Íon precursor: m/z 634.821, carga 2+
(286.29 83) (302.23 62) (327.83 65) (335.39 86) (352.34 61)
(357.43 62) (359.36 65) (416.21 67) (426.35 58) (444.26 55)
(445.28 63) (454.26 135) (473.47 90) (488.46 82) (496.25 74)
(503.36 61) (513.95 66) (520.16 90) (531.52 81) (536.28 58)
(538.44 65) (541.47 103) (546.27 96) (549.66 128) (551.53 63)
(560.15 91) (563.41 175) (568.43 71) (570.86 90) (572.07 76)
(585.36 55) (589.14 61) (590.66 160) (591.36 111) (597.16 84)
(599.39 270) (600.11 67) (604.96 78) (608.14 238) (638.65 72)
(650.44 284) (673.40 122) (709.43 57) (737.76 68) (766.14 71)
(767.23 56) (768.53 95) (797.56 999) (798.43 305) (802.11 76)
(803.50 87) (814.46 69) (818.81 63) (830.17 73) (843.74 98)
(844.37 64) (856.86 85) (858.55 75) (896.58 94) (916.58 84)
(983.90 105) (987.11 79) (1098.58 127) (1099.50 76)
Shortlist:
1. AVDSVFSDLSTK	secure, 99%
PTMs: none
Molecular formula: C55H89N13O21
Theoretical neutral mass: 1267.6296 Da
Share of listed intensity explained: 41%
Bonds covered: 8 of 11
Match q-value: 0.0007
Protein's organism: Gallus gallus
Order not shown by the fragments: D8-L9, S10-K12
Annotation:
335.39,y3+
563.41,y5+
650.44,y6+
797.56,y7+
896.58,y8+
1098.58,y10+
599.39,y11++
286.29,b3+
454.26,b5-H2O+
803.50,b8-H2O+
916.58,b9-H2O+
444.26,a5+
798.43,y7+ isotope
1099.50,y10+ isotope

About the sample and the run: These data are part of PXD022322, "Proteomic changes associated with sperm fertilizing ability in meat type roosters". The sample originates from Gallus gallus. Sample conditions: material: spermatozoa. Peptides were generated by digestion with trypsin. Measurements were performed with LTQ Orbitrap Velos as the instrument. Fragment m/z values are accurate only to about 0.5.